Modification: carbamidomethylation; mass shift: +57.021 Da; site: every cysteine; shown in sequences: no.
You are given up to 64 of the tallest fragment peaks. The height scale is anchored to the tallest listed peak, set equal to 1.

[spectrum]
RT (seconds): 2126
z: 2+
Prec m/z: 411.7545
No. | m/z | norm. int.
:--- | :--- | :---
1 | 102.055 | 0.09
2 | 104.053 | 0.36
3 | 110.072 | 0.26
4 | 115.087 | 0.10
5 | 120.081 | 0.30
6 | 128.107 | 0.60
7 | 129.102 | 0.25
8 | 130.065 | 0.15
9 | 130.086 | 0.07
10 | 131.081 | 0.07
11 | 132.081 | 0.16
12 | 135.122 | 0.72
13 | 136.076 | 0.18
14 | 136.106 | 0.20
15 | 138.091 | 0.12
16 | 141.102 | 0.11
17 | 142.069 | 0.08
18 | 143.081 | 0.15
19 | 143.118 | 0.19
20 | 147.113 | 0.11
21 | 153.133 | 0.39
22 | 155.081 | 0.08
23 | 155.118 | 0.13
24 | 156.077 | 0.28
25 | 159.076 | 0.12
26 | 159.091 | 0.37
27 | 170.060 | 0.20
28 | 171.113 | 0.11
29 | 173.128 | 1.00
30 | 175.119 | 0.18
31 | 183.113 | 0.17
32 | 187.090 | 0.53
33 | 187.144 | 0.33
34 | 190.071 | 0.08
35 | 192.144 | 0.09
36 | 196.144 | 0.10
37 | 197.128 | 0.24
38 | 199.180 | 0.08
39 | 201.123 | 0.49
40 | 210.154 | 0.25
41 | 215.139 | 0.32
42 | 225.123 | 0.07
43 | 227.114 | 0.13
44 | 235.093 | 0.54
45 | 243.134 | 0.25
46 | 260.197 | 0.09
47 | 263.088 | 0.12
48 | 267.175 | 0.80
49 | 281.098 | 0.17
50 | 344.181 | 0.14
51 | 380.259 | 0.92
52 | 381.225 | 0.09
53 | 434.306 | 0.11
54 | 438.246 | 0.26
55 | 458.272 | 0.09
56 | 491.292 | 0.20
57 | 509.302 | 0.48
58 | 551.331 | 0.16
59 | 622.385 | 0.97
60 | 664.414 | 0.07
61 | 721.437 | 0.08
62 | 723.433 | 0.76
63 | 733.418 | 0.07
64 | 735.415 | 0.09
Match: VTLELGGK[+6.0201], very strong, 99%
Chemical formula: C30[13C]6H65N9O12; Theoretical neutral mass: 821.4954 Da; Mass error: -1.2 ppm; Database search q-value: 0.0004; Neutral mass: 821.494 Da; Stretches of unproven order: none
What each peak is: y1 (153.133); y2 (210.154); y3 (267.175); y4 (380.259); y5 (509.302); y6 (622.385); y7 (723.433); b2 (201.123); y1-H2O (135.122); y1-NH3 (136.106); y2-H2O (192.144); y5-H2O (491.292); b2-H2O (183.113); a2 (173.128); int(LG-CO) (143.118); int(LG) (171.113); int(TL-CO) (187.144); int(TL-H2O) (197.128); int(TL) (215.139); int(LE-H2O) (225.123); int(LE) (243.134); int(TLE) (344.181); immonium E (102.055)

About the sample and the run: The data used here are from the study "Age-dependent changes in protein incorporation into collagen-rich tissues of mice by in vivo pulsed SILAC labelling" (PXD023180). Derived from Mus musculus. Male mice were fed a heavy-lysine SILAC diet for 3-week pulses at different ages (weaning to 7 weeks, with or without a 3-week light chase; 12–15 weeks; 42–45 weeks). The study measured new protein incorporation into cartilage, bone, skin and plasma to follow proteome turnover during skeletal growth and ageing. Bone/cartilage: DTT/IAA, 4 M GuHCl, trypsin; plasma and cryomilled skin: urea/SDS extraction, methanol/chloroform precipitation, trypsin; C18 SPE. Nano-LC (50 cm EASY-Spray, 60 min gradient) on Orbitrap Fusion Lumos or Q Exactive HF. Digestion was done with trypsin. Fragmentation | HCD.